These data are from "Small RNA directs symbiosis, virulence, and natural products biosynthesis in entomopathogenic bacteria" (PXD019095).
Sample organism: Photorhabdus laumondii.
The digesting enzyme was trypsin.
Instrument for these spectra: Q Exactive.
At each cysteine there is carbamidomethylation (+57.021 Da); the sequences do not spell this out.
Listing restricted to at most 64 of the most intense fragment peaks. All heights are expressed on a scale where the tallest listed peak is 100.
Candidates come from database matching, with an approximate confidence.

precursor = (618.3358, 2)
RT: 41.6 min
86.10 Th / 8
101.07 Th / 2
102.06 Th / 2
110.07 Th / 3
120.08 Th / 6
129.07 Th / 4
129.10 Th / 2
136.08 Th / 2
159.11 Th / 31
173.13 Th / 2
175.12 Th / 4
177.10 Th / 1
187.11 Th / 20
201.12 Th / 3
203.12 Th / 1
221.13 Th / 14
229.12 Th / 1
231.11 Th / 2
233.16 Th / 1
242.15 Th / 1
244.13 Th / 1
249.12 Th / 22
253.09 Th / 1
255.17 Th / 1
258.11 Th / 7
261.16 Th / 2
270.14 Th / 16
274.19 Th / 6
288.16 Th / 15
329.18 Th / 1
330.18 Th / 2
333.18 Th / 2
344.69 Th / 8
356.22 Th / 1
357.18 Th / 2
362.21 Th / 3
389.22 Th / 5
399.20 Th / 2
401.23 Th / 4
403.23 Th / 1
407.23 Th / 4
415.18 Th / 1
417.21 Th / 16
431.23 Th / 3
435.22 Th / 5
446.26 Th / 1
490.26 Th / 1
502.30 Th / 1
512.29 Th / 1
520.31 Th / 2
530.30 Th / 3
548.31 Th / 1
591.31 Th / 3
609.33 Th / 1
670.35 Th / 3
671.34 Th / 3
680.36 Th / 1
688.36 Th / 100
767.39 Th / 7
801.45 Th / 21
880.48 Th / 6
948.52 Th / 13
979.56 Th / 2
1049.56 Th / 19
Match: SVTFLPTSEVR
Confidence: very high
PTMs: none | Formula: C55H90N14O18 | Calculated monoisotopic mass: 1234.6558 Da | Error: +1.0 ppm | Explained intensity: 85% | Bonds covered: 9 of 10 | Precursor neutral mass: 1234.657 Da | Order not fixed by the main ion series: S1-V2
Fragment assignments: 688.36 [y6], 159.11 [a2], 249.12 [int TF], 801.45 [y7], 187.11 [b2], 1049.56 [y9], 270.14 [b3-H2O], 417.21 [b4-H2O], 288.16 [b3], 221.13 [int TF-CO], 948.52 [y8], 344.69 [y6 2+], 86.10 [imm(L/I)], 120.08 [imm(F)], 274.19 [y2], 435.22 [b4], 175.12 [y1], 401.23 [y7 2+], 407.23 [a4], 530.30 [b5-H2O], 591.31 [y5], 201.12 [int VT], 362.21 [int TFL], 670.35 [y6-H2O], 671.34 [y6-NH3], 102.06 [imm(E)], 231.11 [int TF-H2O], 520.31 [a5], 261.16 [int FL], 173.13 [int VT-CO], 609.33 [parent-H2O 2+], 233.16 [int FL-CO], 229.12 [int EV], 548.31 [b5], 490.26 [y4], 415.18 [int PTSE], 403.23 [y3]
Probably co-isolated: GAEVISAYLGEK, charge 2, m/z 618.83; its peaks: 129.07 [b2], 258.11 [b3], 333.18 [y3], 357.18 [b4], 446.26 [y4], 680.36 [y6], 767.39 [y7], 880.48 [y8], 979.56 [y9]